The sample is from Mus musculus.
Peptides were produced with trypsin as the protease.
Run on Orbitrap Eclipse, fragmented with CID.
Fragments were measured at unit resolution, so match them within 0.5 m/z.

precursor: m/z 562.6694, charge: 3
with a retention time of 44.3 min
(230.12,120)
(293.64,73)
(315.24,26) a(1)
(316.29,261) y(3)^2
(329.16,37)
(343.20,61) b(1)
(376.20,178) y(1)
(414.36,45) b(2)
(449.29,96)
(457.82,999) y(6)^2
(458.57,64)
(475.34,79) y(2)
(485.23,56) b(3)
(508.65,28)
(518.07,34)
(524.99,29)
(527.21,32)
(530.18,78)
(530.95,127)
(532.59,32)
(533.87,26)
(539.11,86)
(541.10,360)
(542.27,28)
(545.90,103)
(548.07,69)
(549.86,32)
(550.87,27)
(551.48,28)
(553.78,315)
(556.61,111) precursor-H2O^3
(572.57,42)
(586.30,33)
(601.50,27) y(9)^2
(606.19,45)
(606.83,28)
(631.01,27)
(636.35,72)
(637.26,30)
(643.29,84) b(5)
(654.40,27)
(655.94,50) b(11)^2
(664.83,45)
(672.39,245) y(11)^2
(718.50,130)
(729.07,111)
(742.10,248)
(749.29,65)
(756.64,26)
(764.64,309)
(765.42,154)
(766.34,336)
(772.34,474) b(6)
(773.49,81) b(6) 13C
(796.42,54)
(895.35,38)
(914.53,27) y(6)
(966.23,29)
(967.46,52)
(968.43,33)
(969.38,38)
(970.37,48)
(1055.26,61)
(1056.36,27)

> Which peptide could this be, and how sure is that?
(+229.16)-IAASAEPADRVK(+229.16)
Conf.: confident